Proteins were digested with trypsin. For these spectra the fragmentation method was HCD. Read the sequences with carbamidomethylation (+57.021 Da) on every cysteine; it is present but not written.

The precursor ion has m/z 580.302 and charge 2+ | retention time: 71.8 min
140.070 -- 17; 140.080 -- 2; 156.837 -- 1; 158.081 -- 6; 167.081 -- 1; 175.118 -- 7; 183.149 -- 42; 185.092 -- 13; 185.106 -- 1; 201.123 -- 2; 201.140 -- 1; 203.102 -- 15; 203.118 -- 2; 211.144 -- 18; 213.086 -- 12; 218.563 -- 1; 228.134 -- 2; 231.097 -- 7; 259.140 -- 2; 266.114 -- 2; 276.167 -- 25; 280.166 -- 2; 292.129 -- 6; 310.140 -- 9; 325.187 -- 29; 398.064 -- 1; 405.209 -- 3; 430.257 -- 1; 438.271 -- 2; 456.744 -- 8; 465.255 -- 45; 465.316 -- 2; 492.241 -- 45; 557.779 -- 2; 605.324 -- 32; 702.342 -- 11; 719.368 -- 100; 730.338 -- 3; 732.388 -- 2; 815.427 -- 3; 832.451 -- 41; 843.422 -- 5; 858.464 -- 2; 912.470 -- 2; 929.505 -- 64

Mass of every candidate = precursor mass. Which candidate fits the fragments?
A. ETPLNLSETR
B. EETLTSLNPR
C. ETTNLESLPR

Choice A (ETPLNLSETR). Matched fragment ions of the b and y series: 10 for A, 1 for B and 4 for C.

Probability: 0.99
Assignments:
m/z 719.368: y6
m/z 929.505: y8
m/z 492.241: y4
m/z 465.255: y8^2
m/z 183.149: internal-PL-CO
m/z 832.451: y7
m/z 605.324: y5
m/z 325.187: internal-PLN
m/z 276.167: y2
m/z 211.144: internal-PL
m/z 203.102: a2
m/z 213.086: b2-H2O
m/z 702.342: y6-NH3
m/z 310.140: b3-H2O
m/z 456.744: y8-NH3^2
m/z 175.118: y1
m/z 231.097: b2
m/z 815.427: y7-NH3
m/z 405.209: y3
m/z 438.271: internal-PLNL
m/z 228.134: internal-LN
m/z 259.140: y2-NH3
m/z 912.470: y8-NH3
m/z 201.123: internal-LS